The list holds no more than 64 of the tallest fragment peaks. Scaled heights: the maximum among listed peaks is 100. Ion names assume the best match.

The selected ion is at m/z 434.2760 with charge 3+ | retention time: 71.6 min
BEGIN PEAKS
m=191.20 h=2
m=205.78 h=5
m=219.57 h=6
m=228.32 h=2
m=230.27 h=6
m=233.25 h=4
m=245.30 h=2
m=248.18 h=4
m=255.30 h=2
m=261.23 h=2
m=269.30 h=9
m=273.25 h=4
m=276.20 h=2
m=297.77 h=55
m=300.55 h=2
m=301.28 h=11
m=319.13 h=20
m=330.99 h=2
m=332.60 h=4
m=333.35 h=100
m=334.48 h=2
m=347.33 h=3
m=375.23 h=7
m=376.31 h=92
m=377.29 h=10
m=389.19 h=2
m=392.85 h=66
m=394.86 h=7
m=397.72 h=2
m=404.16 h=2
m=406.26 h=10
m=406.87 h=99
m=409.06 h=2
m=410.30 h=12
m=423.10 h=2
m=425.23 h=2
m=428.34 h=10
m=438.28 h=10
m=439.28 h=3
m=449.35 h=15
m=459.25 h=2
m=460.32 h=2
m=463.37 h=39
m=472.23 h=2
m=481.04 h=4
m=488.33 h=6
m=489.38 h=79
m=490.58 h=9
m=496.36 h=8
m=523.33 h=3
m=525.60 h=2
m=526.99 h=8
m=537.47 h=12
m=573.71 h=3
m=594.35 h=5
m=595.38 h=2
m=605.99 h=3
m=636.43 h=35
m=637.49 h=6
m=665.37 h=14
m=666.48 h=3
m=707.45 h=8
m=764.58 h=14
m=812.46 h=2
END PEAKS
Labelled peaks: y1 376.31; y2 489.38; y3 636.43; y4 707.45; y5 764.58; b1 301.28; b2 438.28; b3 537.47; b3++ 269.30; b4 594.35; b4++ 297.77; b5 665.37; b5++ 333.35; b6 812.46; b6++ 406.87; b7++ 463.37; a1 273.25; a2 410.30; p-H2O+++ 428.34; y1 iso1 377.29; b2 iso1 439.28; b4 iso1 595.38; y3 iso1 637.49; b5 iso1 666.48
Interpretation: (+229.16)-AHVGAFLK(+229.16)
Estimated confidence: confident
Modified residues: a TMT 6/10/11-plex tag on the N-terminus and a TMT 6/10/11-plex tag on K8 | Error: -0.5 ppm | Share of listed intensity explained: 73% | Cleavages seen: 7 of 7 | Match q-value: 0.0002 | Protein match: Phosphomannomutase (PAPYR_8123, A0ABQ8UBI2) | Species: Paratrimastix pyriformis | Residues whose order the peaks leave open: none

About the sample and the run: Species sampled: Paratrimastix pyriformis. Conditions of this sample: material: cells; tmt channels: differential centrifugation subcellular fractions (LOPIT). Protein cleavage by trypsin. MS/MS on Orbitrap Fusion, fragmentation by CID. Fragments were measured at unit resolution, so match them within 0.5 m/z.